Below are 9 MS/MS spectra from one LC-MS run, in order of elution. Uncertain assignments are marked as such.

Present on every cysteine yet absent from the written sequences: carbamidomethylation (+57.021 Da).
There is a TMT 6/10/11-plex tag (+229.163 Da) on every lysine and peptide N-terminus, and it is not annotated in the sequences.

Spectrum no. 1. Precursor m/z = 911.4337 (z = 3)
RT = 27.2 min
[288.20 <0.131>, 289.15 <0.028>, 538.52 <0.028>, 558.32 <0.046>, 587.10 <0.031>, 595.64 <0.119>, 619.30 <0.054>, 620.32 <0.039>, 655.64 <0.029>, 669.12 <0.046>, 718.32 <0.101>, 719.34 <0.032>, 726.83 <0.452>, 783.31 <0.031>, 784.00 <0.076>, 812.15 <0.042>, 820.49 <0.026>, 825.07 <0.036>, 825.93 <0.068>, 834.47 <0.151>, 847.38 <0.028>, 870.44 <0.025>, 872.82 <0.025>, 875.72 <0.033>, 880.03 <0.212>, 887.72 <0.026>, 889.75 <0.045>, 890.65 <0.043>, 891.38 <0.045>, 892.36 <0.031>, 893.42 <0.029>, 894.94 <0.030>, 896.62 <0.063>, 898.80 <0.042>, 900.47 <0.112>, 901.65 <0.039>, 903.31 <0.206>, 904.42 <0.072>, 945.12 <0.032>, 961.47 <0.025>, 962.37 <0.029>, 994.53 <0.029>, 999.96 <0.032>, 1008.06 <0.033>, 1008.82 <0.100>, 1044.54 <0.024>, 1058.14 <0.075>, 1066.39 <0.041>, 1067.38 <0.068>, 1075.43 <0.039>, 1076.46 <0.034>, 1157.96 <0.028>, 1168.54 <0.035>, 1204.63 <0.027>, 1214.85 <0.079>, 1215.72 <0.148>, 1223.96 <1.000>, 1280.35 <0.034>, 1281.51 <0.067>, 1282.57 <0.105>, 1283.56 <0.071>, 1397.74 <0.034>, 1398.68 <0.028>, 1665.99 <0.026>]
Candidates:
1) RGDFANANNFDNTYGQVSEDLR: 99%
Monoisotopic mass: 2731.2789 Da | Protein's organism: Mus musculus | Termini: one end was not made by the enzyme | Stretches of unproven order: R1-D3, F4-A7, F10-D11, G15-Q16, S18-D20, L21-R22
Ions assigned:
* 288.20 = y_2
* 619.30 = y_5
* 718.32 = y_6
* 903.31 = y_8
* 1066.39 = y_9
* 1281.51 = y_11
* 558.32 = b_3
* 961.47 = b_7
* 1075.43 = b_8
* 595.64 = b_9++
* 726.83 = b_11++
* 783.31 = b_12++
* 1008.06 = b_16++
* 719.34 = y_6 M+1
* 904.42 = y_8 M+1

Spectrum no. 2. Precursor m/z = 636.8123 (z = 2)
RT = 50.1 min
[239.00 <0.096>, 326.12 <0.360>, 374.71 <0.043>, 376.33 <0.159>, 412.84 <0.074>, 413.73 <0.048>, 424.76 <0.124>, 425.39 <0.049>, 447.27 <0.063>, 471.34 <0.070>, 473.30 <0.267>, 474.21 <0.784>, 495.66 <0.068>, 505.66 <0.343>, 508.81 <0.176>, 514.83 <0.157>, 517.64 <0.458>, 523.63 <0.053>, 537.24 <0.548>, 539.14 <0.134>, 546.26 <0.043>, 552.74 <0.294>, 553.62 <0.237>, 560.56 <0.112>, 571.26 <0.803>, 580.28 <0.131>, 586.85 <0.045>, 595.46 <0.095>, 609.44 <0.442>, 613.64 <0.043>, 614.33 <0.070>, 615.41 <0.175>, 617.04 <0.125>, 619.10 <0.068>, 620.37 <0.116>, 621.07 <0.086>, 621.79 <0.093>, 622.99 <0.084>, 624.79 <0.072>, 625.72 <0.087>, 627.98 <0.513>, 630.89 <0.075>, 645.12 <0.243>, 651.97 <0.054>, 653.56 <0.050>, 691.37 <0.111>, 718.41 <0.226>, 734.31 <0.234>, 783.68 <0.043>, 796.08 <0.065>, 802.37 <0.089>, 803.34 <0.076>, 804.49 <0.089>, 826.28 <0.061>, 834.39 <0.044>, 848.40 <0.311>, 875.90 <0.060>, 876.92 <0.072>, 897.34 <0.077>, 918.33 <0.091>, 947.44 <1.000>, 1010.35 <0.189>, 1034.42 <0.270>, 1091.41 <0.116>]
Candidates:
1) MEMINVSGY: 99%
Monoisotopic mass: 1271.6093 Da | Protein's organism: Mus musculus | Termini: one end was not made by the enzyme | Stretches of unproven order: M1-I4
Ions assigned:
* 239.00 = y_2
* 326.12 = y_3
* 539.14 = y_5
* 734.31 = b_4
* 848.40 = b_5
* 947.44 = b_6
* 1034.42 = b_7
* 1091.41 = b_8
* 627.98 = precursor-H2O++

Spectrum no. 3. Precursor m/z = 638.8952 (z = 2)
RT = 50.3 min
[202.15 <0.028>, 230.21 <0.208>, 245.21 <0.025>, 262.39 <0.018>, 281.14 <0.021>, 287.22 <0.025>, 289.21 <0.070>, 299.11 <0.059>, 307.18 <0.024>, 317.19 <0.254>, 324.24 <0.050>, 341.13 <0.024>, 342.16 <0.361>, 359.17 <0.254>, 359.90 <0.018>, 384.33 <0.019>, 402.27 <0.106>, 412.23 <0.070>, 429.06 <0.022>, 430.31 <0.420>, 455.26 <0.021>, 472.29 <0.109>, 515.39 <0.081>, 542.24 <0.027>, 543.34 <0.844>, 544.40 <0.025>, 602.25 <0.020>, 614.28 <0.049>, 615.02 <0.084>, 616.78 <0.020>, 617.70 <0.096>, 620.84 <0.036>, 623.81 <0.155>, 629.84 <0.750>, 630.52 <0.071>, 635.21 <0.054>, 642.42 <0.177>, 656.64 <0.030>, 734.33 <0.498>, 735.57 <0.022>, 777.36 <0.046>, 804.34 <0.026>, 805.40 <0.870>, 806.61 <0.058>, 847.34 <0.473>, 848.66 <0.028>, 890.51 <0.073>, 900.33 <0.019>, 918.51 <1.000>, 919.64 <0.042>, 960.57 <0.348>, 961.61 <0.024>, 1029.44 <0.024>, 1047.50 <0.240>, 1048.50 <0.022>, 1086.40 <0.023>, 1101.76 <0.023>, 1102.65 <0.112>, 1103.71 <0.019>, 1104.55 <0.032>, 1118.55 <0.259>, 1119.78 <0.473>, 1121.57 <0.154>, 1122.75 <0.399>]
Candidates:
1) SLLVYIPSR: 99%
Monoisotopic mass: 1275.7754 Da | Protein's organism: Mus musculus | Termini: one end was not made by the enzyme | Stretches of unproven order: P7-S8
Ions assigned:
* 359.17 = y_3
* 472.29 = y_4
* 734.33 = y_6
* 847.34 = y_7
* 960.57 = y_8
* 317.19 = b_1
* 430.31 = b_2
* 543.34 = b_3
* 642.42 = b_4
* 805.40 = b_5
* 918.51 = b_6
* 1102.65 = b_8
* 341.13 = y_3-H2O
* 342.16 = y_3-NH3
* 455.26 = y_4-NH3
* 412.23 = b_2-H2O
* 289.21 = a_1
* 402.27 = a_2
* 515.39 = a_3
* 629.84 = precursor-H2O++
* 544.40 = b_3 M+1
* 919.64 = b_6 M+1
* 961.61 = y_8 M+1
* 1103.71 = b_8 M+1

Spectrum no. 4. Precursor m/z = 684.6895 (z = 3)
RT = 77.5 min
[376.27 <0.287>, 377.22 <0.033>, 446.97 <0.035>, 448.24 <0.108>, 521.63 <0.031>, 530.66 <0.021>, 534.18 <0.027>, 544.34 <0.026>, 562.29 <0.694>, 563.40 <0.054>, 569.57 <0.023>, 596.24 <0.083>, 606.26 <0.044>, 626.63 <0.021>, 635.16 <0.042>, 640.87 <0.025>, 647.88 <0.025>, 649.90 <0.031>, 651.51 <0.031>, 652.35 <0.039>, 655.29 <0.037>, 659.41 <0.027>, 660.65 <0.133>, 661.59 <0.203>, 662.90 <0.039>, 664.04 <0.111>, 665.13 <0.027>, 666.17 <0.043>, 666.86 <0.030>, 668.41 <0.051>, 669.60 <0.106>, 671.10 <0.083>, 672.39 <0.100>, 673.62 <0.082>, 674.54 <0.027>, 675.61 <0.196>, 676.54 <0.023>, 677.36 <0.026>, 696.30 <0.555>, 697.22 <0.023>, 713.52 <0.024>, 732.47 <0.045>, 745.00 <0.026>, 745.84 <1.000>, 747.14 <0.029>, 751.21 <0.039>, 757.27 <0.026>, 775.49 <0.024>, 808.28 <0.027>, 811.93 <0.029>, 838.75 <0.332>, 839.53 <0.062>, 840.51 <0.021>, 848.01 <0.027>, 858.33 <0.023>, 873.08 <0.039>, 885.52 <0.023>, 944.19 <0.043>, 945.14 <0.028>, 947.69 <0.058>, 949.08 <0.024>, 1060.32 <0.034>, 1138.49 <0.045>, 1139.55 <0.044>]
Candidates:
1) FAPPDTSDMEAVWK: 99%
Monoisotopic mass: 2051.0440 Da | Protein's organism: Mus musculus | Termini: one end was not made by the enzyme | Stretches of unproven order: F1-A2, P3-M9
Ions assigned:
* 376.27 = y_1
* 562.29 = y_2
* 661.59 = y_3
* 732.47 = y_4
* 448.24 = b_2
* 596.24 = b_9++
* 660.65 = b_10++
* 696.30 = b_11++
* 745.84 = b_12++
* 544.34 = y_2-H2O
* 838.75 = y_13++ or b_13++
* 563.40 = y_2 M+1

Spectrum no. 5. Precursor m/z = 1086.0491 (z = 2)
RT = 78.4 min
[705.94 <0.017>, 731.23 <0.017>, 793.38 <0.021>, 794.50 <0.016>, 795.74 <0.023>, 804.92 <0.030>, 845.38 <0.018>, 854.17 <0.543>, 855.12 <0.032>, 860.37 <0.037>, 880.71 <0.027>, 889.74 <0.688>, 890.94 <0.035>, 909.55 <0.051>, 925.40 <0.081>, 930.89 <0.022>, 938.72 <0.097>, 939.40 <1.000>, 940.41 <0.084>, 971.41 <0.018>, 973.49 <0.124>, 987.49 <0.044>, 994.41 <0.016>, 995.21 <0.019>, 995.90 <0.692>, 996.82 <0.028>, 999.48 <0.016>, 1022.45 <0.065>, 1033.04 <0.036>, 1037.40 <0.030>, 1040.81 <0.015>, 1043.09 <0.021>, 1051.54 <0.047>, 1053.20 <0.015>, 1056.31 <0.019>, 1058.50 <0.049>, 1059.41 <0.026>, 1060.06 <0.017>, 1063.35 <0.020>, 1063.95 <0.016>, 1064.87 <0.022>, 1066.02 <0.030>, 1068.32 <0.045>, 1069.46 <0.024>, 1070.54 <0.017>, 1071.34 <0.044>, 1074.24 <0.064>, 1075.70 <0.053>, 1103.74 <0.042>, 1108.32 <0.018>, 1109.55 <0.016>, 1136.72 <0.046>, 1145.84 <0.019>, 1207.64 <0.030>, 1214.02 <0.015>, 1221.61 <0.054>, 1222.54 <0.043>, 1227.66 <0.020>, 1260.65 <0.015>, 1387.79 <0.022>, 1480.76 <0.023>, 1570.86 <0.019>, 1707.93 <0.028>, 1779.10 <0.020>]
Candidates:
1) QGQYSPM[Oxidation]AIEEQVAVIY: 65%
Ions assigned:
* 793.38 = b_5
* 1037.40 = b_7
* 1221.61 = b_9
* 1222.54 = b_9 M+1

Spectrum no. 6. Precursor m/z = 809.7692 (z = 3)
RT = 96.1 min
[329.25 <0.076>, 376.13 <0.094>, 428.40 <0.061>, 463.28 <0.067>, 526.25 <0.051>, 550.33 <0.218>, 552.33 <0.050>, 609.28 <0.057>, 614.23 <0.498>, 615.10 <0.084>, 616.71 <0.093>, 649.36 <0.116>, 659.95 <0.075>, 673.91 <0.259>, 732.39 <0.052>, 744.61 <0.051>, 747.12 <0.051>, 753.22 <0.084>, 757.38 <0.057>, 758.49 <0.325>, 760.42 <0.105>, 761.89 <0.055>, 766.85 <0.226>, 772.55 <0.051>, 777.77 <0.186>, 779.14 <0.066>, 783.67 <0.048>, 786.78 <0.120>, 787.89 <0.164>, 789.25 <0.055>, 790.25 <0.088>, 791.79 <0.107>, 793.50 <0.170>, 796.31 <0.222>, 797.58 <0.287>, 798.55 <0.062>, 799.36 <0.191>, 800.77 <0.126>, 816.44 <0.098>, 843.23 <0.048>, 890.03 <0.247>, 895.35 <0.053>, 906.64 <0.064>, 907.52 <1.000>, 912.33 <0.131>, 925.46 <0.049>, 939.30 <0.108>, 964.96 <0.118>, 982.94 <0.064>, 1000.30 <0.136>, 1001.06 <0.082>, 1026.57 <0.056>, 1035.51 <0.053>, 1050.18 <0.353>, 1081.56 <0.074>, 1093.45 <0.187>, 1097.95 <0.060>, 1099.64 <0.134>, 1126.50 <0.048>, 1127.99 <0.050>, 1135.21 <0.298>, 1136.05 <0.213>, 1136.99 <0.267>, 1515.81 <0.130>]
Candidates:
1) VVADGAGLPGEEWVFVSSK, carrying a sodium ion in place of a proton (+21.982 Da) at an undetermined site: 90%
Protein's organism: Mus musculus
Ions assigned:
* 376.13 = y_1
* 463.28 = y_2
* 550.33 = y_3
* 649.36 = y_4
* 796.31 = y_5
* 895.35 = y_6
* 1081.56 = y_7
* 1515.81 = y_11
* 758.49 = y_11++
* 843.23 = y_13++
* 907.52 = y_15++
* 964.96 = y_16++
* 1000.30 = y_17++
* 1050.18 = y_18++
* 329.25 = b_1
* 428.40 = b_2
* 614.23 = b_4
* 799.36 = b_7
* 912.33 = b_8
* 609.28 = b_11++
* 673.91 = b_12++
* 766.85 = b_13++
* 816.44 = b_14++
* 890.03 = b_15++
* 939.30 = b_16++
* 982.94 = b_17++
* 1026.57 = b_18++
* 615.10 = b_4 M+1

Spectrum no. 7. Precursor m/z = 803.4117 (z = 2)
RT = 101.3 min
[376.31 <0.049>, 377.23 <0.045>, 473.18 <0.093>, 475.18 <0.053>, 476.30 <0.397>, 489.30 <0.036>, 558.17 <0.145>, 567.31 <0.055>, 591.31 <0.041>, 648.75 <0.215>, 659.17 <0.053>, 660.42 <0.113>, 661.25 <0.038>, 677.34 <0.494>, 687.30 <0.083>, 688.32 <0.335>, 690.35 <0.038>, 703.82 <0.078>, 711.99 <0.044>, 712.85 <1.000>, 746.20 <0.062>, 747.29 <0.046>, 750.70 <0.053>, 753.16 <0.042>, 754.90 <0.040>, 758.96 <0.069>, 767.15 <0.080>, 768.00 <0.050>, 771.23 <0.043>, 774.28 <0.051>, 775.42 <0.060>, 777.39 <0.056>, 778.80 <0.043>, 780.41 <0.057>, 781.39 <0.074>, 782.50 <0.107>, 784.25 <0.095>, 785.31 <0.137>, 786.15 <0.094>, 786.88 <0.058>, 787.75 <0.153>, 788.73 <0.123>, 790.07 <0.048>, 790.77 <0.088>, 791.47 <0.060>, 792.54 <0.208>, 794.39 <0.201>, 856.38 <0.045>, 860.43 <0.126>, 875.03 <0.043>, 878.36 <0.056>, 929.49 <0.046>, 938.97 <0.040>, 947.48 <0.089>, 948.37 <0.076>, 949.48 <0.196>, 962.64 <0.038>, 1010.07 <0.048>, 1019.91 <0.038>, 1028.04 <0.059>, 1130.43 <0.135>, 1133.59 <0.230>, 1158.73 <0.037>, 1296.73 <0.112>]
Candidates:
1) FVPSSLSWYGAY: 99%
Monoisotopic mass: 1604.8078 Da | Protein's organism: Mus musculus | Termini: one end was not made by the enzyme | Stretches of unproven order: P3-S4, S5-L6, G10-Y12
Ions assigned:
* 473.18 = y_4
* 659.17 = y_5
* 746.20 = y_6
* 1130.43 = y_10
* 377.23 = b_1
* 476.30 = b_2
* 660.42 = b_4
* 860.43 = b_6
* 947.48 = b_7
* 1133.59 = b_8
* 1296.73 = b_9
* 929.49 = b_7-H2O
* 794.39 = precursor-H2O++
* 661.25 = b_4 M+1

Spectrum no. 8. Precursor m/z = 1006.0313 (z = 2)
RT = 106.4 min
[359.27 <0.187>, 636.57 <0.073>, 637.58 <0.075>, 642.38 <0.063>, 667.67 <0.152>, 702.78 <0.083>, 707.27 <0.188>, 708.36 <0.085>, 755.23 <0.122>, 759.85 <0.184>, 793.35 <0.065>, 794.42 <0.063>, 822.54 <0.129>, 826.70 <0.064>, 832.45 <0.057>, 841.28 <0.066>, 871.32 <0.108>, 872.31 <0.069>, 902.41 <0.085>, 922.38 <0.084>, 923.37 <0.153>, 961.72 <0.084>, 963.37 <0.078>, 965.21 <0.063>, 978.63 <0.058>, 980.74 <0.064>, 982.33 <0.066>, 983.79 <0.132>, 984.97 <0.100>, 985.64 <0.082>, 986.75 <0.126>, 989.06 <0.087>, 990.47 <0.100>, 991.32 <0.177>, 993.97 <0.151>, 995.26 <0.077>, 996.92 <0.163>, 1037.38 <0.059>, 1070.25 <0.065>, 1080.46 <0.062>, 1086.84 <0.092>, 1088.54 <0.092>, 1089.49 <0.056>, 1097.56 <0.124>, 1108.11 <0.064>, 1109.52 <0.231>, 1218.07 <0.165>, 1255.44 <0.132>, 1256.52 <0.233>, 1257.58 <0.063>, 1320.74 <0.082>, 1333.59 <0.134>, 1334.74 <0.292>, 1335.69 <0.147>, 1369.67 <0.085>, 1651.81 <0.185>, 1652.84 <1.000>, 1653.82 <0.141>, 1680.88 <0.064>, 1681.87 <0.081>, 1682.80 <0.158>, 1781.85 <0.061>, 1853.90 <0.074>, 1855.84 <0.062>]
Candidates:
1) EPWLFGEEYTQLIR isolated at M+1: 60%
2) EPWLFGEEYTQ[Deamidated]LIR: 10%
Ions assigned under the best match:
* 793.35 = y_6
* 922.38 = y_7
* 1255.44 = y_10
* 1651.81 = y_13
* 826.70 = y_13++
* 359.27 = b_1
* 642.38 = b_3
* 755.23 = b_4
* 902.41 = b_5
* 1088.54 = b_7
* 1089.49 = b_7 M+1

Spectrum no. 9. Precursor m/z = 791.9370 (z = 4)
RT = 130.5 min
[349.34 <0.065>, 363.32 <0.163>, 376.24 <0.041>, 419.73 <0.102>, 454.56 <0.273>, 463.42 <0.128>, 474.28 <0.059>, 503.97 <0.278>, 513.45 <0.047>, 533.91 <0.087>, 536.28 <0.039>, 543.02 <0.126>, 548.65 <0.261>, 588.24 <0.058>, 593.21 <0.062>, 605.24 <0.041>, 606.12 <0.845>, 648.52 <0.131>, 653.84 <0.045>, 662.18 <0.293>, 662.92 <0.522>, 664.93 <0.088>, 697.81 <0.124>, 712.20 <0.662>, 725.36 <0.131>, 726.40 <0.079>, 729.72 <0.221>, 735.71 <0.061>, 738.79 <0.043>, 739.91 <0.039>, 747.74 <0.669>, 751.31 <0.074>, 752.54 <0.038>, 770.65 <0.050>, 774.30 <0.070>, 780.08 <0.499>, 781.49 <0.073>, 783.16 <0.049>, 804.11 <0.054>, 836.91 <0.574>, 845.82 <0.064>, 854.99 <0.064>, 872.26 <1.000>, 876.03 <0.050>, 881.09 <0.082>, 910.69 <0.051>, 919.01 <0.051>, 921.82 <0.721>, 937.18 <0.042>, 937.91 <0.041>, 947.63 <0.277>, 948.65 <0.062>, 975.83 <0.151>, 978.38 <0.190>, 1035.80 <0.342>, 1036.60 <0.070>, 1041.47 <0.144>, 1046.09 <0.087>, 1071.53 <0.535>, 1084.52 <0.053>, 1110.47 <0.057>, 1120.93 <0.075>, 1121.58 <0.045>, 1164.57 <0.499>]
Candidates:
1) LTGSHISVADLVAITELMHPVSAGCK: 99%
Monoisotopic mass: 3163.7139 Da | Protein's organism: Mus musculus | Termini: one end was not made by the enzyme | Stretches of unproven order: L1-S4, P20-V21, S22-A23, C25-K26
Ions assigned:
* 536.28 = y_2
* 593.21 = y_3
* 751.31 = y_5
* 947.63 = y_7
* 474.28 = y_7++
* 1084.52 = y_8
* 543.02 = y_8++
* 664.93 = y_10++
* 729.72 = y_11++
* 780.08 = y_12++
* 836.91 = y_13++
* 872.26 = y_14++
* 921.82 = y_15++
* 978.38 = y_16++
* 1035.80 = y_17++
* 1071.53 = y_18++
* 1164.57 = y_20++
* 588.24 = b_4
* 725.36 = b_5
* 363.32 = b_5++
* 419.73 = b_6++
* 463.42 = b_7++
* 548.65 = b_9++
* 606.12 = b_10++
* 712.20 = b_12++
* 804.11 = b_14++
* 919.01 = b_16++
* 975.83 = b_17++
* 1041.47 = b_18++
* 747.74 = b_13++ or y_19+++
* 726.40 = b_5 M+1
* 948.65 = y_7 M+1

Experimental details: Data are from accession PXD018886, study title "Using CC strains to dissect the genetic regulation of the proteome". Taxon: Mus musculus. Sample conditions: material: liver; strain: Collaborative Cross inbred strains (mixed); mixed: 10 Collaborative Cross mice of both sexes plus pooled reference channel. Digestion was done with trypsin. Acquisition: CID on Orbitrap Fusion Lumos. The fragment scans are low resolution (about ±0.5 m/z).